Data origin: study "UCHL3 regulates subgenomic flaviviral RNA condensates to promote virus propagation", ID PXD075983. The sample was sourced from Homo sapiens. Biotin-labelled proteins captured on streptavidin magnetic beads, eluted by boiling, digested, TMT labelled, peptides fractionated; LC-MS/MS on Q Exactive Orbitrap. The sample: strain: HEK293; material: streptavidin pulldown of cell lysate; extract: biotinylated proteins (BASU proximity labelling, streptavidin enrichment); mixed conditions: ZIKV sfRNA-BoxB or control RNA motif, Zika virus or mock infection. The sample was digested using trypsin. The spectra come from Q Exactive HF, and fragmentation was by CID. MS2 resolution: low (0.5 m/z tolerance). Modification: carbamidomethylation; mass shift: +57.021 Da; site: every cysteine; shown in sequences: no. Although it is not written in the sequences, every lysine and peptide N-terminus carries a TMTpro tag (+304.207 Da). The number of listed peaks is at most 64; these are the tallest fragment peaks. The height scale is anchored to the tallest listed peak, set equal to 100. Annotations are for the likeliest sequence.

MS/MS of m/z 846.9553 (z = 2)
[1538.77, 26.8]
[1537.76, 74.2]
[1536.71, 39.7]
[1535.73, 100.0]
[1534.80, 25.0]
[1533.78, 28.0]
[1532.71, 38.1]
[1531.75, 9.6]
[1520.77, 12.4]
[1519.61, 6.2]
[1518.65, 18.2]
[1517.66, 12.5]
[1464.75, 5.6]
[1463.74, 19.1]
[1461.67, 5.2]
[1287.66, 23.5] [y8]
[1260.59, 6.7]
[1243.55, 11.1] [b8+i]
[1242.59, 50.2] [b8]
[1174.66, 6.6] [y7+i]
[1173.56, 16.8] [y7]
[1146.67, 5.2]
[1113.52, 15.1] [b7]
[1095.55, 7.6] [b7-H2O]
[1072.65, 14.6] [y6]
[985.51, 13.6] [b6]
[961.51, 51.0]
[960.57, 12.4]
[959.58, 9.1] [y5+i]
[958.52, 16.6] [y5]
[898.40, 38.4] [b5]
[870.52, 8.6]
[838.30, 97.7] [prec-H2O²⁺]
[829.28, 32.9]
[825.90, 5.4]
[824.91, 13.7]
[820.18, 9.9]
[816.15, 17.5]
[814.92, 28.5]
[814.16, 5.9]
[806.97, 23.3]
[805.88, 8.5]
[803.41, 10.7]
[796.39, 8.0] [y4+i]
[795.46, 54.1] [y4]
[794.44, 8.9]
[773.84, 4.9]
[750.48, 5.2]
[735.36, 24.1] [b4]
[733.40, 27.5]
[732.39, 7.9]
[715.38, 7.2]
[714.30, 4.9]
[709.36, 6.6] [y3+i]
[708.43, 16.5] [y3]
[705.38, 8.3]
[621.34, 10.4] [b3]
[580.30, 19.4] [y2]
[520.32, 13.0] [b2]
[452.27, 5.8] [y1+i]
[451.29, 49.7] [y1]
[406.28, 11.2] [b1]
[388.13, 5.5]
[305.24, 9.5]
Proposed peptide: TNTNYSQEK
Certainty: very high, 99%
Elemental formula: C60[13C]14H119N15[15N]4O25
Monoisotopic mass: 1691.8976 Da
Mass error: -0.9 ppm
Matched intensity: 42%
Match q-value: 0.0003
Protein's organism: Homo sapiens